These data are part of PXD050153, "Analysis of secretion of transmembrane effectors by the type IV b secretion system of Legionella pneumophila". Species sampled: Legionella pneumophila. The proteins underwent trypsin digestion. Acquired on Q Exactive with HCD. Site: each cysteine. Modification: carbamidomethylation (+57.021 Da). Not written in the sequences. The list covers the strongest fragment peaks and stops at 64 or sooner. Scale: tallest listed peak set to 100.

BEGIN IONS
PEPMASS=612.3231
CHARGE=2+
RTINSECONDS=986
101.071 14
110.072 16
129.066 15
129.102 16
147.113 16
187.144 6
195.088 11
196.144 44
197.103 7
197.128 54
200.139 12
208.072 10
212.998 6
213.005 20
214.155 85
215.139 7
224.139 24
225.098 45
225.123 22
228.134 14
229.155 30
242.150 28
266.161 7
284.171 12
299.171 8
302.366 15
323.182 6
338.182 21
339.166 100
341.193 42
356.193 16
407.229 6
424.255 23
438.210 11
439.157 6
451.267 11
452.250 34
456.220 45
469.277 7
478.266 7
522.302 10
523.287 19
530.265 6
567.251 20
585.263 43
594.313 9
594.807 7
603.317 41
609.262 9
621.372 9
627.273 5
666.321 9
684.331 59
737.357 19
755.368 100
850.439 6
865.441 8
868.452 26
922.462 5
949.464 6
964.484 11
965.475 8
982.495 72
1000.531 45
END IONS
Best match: QINLAVEN[Deamidated]GHK - 99%
Molecular formula: C52H86N16O18; Backbone bonds with an ion: 9 of 10; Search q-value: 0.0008; Neutral mass: 1222.632 Da; Order not shown by the fragments: Q1-I2
Fragment ions:
  339.166 b3-NH3
  755.368 y7
  214.155 a2
  982.495 y9
  684.331 y6
  456.220 y4
  585.263 y5
  341.193 y3
  603.317 parent-H2O++
  452.250 b4-NH3
  242.150 b2
  868.452 y8
  224.139 b2-H2O
  225.123 b2-NH3
  338.182 b3-H2O
  567.251 y5-H2O
  523.287 b5-NH3
  737.357 y7-H2O
  129.102 y1-H2O
  110.072 immonium H
  356.193 b3
  147.113 y1
  101.071 a1
  228.134 internal-IN
  200.139 internal-IN-CO
  284.171 y2
  438.210 y4-H2O
  964.484 y9-H2O
  195.088 internal-GH
  451.267 b4-H2O
  522.302 b5-H2O
  666.321 y6-H2O
  621.372 b6-H2O
  965.475 y9-NH3
  865.441 b8-H2O
  299.171 internal-NLA
  266.161 y2-H2O
  469.277 b4
  439.157 internal-EN[Deamidated]GH
  323.182 y3-H2O
  850.439 y8-H2O
  530.265 b10-H2O++
  922.462 b9-H2O